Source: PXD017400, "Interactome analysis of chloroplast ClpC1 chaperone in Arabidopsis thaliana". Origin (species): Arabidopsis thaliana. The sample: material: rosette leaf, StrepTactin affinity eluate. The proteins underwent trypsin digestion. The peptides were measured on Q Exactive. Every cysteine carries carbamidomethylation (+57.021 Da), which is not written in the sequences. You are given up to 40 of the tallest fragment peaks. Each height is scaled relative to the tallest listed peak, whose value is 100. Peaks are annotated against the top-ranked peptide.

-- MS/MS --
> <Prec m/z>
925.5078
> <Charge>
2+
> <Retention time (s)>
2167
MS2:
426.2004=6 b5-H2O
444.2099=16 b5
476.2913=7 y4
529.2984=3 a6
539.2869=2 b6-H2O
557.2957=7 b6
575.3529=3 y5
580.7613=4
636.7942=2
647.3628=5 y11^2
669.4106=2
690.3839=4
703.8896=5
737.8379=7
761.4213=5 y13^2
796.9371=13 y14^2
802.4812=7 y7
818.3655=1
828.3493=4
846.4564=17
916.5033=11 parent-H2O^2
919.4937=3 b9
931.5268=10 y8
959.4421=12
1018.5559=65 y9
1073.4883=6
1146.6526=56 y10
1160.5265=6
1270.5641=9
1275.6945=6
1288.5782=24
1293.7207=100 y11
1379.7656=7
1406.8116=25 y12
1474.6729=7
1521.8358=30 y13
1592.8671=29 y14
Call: SAVADIFKSENLVTLSR (0.99)
Modified residues: none | Formula: C81H136N22O27